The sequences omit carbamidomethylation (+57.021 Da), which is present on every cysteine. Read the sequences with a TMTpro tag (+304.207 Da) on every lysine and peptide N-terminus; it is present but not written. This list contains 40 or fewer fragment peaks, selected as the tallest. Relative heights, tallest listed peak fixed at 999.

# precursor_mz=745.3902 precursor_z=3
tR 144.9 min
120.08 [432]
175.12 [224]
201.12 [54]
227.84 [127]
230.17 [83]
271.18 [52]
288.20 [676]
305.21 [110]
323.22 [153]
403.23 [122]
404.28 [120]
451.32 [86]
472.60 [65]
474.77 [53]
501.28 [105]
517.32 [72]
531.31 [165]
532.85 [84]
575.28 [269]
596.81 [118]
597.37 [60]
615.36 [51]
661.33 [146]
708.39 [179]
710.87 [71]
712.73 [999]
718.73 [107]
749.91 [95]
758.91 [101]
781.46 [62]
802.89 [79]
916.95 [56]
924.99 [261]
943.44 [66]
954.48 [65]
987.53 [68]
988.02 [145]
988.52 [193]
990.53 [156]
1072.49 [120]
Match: VIKDEALS[Phospho]DGDDLR
Match probability: 99%
Other candidates: none in contention
Modifications: phosphorylation on S8
Molecular formula: C80[13C]14H159N20[15N]4O35P
Monoisotopic mass: 2233.1488 Da
Precursor error: -0.0 ppm
Matched intensity: 52%
Backbone bonds with an ion: 7 of 13
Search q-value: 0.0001
Species: Homo sapiens
Measured neutral mass: 2233.149 Da
Peak annotations: 175.12: y1, 271.18: y2-NH3, 288.20: y2, 305.21: whole tag, 403.23: y3, 404.28: b1, 532.85: b4²⁺, 575.28: y5, 597.37: b5²⁺, 712.73: precursor-H3PO4³⁺, 781.46: b9-H3PO4²⁺, 924.99: b12-H3PO4²⁺, 943.44: y9-H3PO4, 1072.49: y10-H3PO4

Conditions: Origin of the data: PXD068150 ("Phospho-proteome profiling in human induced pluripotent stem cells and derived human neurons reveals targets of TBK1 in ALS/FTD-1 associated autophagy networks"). The sample was sourced from Homo sapiens. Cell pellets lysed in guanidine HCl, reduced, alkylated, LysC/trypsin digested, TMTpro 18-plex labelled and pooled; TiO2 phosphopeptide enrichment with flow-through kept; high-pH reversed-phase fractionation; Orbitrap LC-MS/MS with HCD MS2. Experimental condition: method: TMTpro 18-plex, Orbitrap HCD MS2. Digest: trypsin. The method of fragmentation was HCD.